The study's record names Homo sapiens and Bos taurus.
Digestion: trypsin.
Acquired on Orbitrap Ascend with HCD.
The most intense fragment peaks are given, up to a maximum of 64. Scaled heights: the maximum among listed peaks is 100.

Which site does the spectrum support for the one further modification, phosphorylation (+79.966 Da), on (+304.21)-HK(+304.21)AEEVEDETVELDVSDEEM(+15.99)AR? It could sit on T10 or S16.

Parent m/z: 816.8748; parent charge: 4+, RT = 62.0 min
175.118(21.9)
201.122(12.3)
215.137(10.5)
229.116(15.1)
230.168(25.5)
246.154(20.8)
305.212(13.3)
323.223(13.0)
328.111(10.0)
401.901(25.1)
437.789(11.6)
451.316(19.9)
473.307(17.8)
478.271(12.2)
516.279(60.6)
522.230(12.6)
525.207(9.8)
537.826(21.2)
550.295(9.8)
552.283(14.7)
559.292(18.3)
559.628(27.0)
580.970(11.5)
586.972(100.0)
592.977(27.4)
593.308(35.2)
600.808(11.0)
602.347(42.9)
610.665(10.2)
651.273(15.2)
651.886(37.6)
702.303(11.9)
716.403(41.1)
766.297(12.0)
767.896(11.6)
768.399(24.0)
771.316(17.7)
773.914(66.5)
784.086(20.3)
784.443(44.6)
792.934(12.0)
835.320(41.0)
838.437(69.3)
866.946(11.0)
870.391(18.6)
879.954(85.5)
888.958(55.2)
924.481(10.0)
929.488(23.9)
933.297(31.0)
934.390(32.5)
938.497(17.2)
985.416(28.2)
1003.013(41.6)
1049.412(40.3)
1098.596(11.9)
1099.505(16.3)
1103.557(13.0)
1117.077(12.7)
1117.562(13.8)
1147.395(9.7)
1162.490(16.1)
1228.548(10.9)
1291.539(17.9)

S16, not T10, is consistent with b10 2+ at 888.958, y7 at 933.297 and b12 2+ at 1003.013. The peptide is (+304.21)-HK(+304.21)AEEVEDETVELDVS(+79.97)DEEM(+15.99)AR, with the modification on S16.

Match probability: 99%
Annotation:
mz,ion
175.118,y1
201.122,internal-TV
229.116,internal-EV
246.154,y2
305.212,cleaved tag
401.901,b5 3+
437.789,b2 2+
473.307,b3 2+
516.279,b8 3+
522.230,y4
525.207,y9-H3PO4 2+
537.826,b4 2+
559.292,b9 3+
559.628,b9 3+ M+1
592.977,b10 3+
593.308,b10 3+ M+1
602.347,b5 2+
651.273,y5
651.886,b6 2+
702.303,y6-CH4SO
716.403,b7 2+
766.297,y6
773.914,b8 2+
835.320,y7-H3PO4
838.437,b9 2+
879.954,b10-H2O 2+
888.958,b10 2+
929.488,b11-H2O 2+
933.297,y7
934.390,y8-H3PO4
938.497,b11 2+
1003.013,b12 2+
1049.412,y9-H3PO4
1117.077,b14 2+
1147.395,y9
1162.490,y10-H3PO4
1291.539,y11-H3PO4